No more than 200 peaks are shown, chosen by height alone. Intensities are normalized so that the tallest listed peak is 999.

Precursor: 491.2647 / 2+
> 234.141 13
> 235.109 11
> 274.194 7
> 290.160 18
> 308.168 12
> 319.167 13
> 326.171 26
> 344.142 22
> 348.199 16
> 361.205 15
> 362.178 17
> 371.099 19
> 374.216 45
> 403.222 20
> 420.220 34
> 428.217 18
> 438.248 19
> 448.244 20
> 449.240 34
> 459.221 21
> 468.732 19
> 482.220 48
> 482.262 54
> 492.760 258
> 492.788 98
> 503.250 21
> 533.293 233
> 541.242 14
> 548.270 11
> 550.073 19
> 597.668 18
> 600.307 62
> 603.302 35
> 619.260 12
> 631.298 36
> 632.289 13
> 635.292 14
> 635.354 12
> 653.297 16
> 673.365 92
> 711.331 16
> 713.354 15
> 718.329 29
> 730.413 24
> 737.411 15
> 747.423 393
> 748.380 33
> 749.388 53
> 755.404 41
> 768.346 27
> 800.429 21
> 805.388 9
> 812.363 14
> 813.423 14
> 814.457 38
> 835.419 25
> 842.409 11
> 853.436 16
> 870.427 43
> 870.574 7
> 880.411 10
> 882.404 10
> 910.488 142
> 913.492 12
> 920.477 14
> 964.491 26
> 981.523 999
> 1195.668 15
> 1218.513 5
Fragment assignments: 234.141 y2+, 533.293 y5+, 747.423 y6+, 374.216 y6++, 910.488 y7+, 235.109 b2+, 449.240 b3+, 748.380 b6+, 835.419 b7+, 632.289 b5-NH3+, 482.262 precursor-H2O++, 981.523 precursor+
Leading candidate: AYK[hydroxyisobutyryl]EAVSK 0.90
Formula: C44H72N10O15
Intensity explained: 56%
From protein: Transcription factor A, mitochondrial (Tfam, P40630)
Order not shown by the fragments: E4-V6

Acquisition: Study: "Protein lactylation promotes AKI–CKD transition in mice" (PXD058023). Sample from Mus musculus. Protein cleavage by trypsin. What were the spectra measured on? timsTOF Pro. Note that fragments of known charge are reported as if singly charged.